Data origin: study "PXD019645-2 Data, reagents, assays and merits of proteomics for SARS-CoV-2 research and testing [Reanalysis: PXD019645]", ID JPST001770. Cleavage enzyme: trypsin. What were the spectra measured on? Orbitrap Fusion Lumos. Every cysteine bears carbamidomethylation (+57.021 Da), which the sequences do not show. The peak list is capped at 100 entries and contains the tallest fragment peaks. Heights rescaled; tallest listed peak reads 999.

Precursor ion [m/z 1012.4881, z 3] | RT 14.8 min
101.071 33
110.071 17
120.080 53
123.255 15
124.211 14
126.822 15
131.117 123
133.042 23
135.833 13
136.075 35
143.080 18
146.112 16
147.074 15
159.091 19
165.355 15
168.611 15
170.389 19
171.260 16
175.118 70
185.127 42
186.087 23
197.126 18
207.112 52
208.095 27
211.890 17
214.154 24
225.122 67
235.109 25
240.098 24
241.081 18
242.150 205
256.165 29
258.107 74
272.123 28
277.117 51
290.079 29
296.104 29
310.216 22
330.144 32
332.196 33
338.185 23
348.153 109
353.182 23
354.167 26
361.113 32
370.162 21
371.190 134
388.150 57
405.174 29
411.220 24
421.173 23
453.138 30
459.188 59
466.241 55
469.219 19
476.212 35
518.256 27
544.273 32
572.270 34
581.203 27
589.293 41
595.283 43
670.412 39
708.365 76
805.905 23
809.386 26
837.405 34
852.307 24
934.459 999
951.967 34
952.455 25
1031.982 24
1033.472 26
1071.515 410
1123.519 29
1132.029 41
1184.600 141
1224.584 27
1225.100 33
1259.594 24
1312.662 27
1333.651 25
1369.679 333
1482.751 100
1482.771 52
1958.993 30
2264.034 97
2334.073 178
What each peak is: 101.07 imm. Q; 110.07 imm. H; 120.08 imm. F; 133.04 imm. C(cam); 136.08 imm. Y; 143.08 internal AA; 175.12 y1; 185.13 internal AL; 186.09 internal GQ; 214.15 a2; 225.12 b2-NH3; 240.10 internal QE-H2O; 242.15 b2; 256.17 internal ALA; 258.11 internal QE; 272.12 internal AAE; 277.12 internal EF; 290.08 internal EC; 330.14 internal EFA-H2O; 332.20 internal FAL; 338.19 y2; 348.15 internal EFA; 353.18 b3-H2O; 354.17 b3-NH3; 361.11 internal AEC; 371.19 b3; 405.17 internal QEF; 421.17 internal YEQ; 466.24 y3; 476.21 internal QEFA; 518.26 b4; 572.27 b5-NH3; 581.20 internal CYEQ; 589.29 b5; 595.28 y4; 708.37 y5; 805.91 y13 2+; 837.41 y6; 934.46 y7; 951.97 y15 2+; 1031.98 y16 2+; 1071.52 y8; 1123.52 y18-NH3 2+; 1132.03 y18 2+; 1184.60 y9; 1259.59 y21 2+; 1312.66 y10; 1369.68 y11; 1482.77 y12; 2334.07 y19
Candidate: LQEFALAAECYEQLGQLHPELEQYR
Certainty: secure
Next best: none in contention
Molecular formula: C135H203N35O43S; Calculated monoisotopic mass: 3034.4495 Da; Error: -2.3 ppm; Explained intensity: 77%; Cleavages seen: 21 of 24; Precursor neutral mass: 3034.442 Da